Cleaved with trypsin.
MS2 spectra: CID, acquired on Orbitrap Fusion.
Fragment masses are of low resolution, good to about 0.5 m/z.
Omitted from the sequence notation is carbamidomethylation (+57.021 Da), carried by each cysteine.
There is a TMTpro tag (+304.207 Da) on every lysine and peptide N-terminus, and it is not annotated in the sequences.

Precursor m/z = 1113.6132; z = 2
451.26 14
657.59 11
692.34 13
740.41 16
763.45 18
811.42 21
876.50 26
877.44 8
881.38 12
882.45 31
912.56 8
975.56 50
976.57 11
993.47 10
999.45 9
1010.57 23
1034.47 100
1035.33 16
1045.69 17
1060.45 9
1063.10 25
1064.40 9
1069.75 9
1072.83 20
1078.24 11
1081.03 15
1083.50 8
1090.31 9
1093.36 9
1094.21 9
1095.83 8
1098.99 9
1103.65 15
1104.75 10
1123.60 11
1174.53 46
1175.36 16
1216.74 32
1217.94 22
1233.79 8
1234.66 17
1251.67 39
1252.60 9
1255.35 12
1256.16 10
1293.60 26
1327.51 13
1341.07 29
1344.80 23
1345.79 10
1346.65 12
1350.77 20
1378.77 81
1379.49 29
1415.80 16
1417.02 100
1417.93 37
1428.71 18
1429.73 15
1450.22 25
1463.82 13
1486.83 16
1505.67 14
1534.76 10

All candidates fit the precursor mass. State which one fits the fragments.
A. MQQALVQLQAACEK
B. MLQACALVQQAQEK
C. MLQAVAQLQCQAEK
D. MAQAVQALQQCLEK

A; MQQALVQLQAACEK. Matched b and y ion counts: 19 for A, 2 for B, 2 for C and 2 for D.

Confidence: 0.99
What each peak is: y(1) (451.26), b(3) (692.34), y(3) (740.41), b(4) (763.45), y(4) (811.42), b(5) (876.50), b(5) 13C (877.44), y(5) (882.45), b(6) (975.56), b(6) 13C (976.57), y(6)-NH3 (993.47), y(6) (1010.57), b(7) (1103.65), y(7) (1123.60), b(8) (1216.74), y(8)-NH3 (1234.66), y(8) (1251.67), y(8) 13C (1252.60), b(9) (1344.80), b(9) 13C (1345.79), y(9) (1350.77), b(10) (1415.80), y(10) (1463.82), b(11) (1486.83), y(11) (1534.76)